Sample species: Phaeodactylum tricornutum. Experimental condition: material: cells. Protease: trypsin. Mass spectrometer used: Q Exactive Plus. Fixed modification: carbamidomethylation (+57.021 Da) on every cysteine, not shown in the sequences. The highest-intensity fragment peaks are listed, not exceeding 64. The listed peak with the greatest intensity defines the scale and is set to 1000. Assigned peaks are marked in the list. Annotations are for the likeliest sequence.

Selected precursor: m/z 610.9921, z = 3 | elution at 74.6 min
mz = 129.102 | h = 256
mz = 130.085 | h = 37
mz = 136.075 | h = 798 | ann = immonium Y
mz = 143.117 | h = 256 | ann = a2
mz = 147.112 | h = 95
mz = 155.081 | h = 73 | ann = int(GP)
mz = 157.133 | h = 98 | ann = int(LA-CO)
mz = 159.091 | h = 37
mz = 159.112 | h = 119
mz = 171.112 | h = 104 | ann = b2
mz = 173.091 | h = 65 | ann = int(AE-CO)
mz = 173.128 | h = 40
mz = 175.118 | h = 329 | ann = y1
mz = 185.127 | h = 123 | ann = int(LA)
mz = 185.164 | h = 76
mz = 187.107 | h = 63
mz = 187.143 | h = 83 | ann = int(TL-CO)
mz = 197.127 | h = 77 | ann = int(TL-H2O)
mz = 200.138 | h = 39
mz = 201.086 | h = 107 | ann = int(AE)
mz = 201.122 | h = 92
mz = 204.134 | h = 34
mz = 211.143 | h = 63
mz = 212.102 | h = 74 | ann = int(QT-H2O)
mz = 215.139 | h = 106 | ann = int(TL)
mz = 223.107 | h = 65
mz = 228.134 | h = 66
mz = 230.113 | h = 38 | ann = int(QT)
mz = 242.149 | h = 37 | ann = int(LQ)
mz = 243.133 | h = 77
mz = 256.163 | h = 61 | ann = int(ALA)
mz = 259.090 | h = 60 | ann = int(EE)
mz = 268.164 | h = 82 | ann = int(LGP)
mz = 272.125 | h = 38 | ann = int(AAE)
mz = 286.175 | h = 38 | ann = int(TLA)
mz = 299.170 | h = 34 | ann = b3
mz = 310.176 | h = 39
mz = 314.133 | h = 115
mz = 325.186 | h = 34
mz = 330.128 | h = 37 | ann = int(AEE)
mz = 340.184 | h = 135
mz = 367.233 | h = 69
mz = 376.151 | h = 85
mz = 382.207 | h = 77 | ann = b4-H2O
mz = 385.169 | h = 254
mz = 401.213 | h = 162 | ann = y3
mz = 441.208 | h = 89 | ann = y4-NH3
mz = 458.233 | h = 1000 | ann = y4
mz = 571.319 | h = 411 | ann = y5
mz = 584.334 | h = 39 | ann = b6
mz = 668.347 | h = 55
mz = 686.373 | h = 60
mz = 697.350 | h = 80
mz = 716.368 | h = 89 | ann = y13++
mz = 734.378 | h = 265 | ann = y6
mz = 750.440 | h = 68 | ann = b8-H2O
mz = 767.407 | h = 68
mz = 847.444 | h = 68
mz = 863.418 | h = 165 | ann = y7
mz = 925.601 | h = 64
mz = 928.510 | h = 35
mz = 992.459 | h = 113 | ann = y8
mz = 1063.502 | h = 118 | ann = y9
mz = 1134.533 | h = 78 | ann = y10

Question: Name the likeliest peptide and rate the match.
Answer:
#1 GLQTLALAAEEYLGPER - very high, 99%

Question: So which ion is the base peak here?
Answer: Assignment for m/z 458.233: y4, i.e. the last 4 residues (GPER), charge 1+.

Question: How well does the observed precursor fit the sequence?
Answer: That is an error of +1.2 ppm, since the calculated m/z is 610.9914.